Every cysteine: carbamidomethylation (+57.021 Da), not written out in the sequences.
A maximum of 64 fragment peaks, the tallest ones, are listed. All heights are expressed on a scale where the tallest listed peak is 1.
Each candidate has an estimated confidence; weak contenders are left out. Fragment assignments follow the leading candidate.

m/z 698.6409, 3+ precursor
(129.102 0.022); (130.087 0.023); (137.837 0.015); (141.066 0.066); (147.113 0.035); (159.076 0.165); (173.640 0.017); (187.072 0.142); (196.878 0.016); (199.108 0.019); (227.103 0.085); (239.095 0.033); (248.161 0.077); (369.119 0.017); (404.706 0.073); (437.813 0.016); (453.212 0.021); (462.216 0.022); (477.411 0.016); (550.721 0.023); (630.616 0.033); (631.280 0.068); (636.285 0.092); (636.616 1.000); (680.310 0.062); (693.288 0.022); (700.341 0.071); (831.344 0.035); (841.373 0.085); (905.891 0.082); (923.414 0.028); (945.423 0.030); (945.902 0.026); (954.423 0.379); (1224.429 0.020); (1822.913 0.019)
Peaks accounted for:
mz,ion
147.113,y1 +K
248.161,y2 +T
680.310,y6
404.706,y7²⁺ +K
462.216,y8²⁺ +N(deam)
841.373,y14²⁺
905.891,y15²⁺ +E
954.423,y16²⁺ +P
636.616,y16³⁺
187.072,b2 +GE
129.102,y1-H2O
130.087,y1-NH3
453.212,y8-H2O²⁺
945.423,y16-H2O²⁺
945.902,y16-NH3²⁺
159.076,a2
199.108,EP-CO internal
227.103,EP internal
Assignment: GEPENEEKEEN(deam)KSSEETK (75%); or GEPEN(deam)EEKEENKSSEETK (10%)
Same sequence; the site is what is uncertain.
Protein match: Heterochromatin protein 1-binding protein 3 (HP1BP3, Q5SSJ5)
Protein positions: 98-115
Organism: Homo sapiens
Measured neutral mass: 2092.901 Da

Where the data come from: The analysed material came from Homo sapiens. Sample conditions: material: prostate tissue, FFPE radical prostatectomy; extract: whole cell protein extract, FASP digest; method: super-SILAC spike-in, SAX fractionation, Q Exactive. The proteins underwent trypsin digestion. Precursors were fragmented using HCD.